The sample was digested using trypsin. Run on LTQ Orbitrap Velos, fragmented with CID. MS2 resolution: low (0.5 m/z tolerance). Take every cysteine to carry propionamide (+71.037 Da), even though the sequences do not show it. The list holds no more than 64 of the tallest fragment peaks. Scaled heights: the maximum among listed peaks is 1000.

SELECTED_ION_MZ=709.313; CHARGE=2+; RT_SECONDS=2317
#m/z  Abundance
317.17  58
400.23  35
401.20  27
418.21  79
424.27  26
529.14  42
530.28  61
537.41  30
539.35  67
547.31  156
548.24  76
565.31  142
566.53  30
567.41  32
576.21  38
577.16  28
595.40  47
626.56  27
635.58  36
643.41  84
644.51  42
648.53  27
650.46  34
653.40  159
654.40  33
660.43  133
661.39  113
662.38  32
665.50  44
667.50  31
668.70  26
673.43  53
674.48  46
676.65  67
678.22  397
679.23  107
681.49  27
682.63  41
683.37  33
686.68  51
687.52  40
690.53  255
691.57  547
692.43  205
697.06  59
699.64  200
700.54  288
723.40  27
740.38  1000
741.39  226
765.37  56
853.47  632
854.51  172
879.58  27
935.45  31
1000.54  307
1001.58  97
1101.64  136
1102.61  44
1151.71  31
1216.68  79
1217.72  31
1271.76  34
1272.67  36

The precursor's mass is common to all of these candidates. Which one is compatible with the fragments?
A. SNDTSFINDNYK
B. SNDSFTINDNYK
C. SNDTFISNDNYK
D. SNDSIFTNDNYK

C, sequence SNDTFISNDNYK. Totals of matched b and y ions: 12 for A, 10 for B, 16 for C and 10 for D.

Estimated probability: 99%
Interpreted peaks:
* 424.27 = y3
* 539.35 = y4
* 653.40 = y5
* 740.38 = y6
* 853.47 = y7
* 1000.54 = y8
* 1101.64 = y9
* 1216.68 = y10
* 317.17 = b3
* 418.21 = b4
* 565.31 = b5
* 678.22 = b6
* 765.37 = b7
* 879.58 = b8
* 723.40 = y6-NH3
* 400.23 = b4-H2O
* 547.31 = b5-H2O
* 660.43 = b6-H2O
* 700.54 = precursor-H2O++
* 654.40 = y5 isotope
* 679.23 = b6 isotope
* 741.39 = y6 isotope
* 854.51 = y7 isotope
* 1001.58 = y8 isotope
* 1102.61 = y9 isotope
* 1217.72 = y10 isotope